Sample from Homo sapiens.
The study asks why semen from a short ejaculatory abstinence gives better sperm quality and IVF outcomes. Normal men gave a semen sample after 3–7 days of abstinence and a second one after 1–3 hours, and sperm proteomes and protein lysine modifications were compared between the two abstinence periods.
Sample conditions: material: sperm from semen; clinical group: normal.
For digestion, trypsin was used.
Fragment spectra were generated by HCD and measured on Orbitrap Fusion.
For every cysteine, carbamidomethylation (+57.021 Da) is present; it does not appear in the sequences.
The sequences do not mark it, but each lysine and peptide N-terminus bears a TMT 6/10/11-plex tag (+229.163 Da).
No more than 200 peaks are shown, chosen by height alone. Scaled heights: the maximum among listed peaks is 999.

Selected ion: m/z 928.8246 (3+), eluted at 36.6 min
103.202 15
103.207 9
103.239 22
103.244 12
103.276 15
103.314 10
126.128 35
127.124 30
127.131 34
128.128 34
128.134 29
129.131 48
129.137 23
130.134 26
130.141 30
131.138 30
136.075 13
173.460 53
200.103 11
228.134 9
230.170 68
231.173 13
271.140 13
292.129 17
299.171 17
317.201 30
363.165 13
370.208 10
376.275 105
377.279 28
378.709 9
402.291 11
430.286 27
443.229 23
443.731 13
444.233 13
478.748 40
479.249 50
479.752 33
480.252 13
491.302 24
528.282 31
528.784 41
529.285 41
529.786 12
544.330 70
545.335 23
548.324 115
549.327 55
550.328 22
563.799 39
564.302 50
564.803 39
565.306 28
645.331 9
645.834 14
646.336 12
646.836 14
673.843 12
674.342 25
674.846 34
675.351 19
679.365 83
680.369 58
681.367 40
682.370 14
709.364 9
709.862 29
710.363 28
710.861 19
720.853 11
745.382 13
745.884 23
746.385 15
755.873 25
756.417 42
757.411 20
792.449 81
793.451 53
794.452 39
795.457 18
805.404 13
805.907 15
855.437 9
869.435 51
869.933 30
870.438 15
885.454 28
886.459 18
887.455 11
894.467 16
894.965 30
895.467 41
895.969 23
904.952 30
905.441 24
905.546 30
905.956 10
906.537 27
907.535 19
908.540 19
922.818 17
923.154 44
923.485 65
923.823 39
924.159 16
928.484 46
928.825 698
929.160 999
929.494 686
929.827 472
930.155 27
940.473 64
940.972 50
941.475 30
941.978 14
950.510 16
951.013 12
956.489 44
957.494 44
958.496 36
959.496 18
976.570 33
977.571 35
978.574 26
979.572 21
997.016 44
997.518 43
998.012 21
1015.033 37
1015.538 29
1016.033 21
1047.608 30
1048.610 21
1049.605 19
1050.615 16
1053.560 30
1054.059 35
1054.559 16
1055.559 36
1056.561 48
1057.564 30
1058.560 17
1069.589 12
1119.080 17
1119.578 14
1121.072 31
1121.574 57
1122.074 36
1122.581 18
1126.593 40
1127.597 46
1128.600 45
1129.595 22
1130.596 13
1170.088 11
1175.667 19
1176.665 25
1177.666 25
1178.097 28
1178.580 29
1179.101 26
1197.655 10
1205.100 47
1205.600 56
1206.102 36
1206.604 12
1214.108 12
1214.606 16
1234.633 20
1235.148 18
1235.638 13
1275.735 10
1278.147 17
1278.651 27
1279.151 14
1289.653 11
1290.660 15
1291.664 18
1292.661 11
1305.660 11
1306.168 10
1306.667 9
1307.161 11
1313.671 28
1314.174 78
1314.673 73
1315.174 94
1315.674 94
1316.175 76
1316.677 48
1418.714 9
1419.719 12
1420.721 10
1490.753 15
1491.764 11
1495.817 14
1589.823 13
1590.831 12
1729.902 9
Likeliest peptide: no confident match
Neutral mass: 2783.452 Da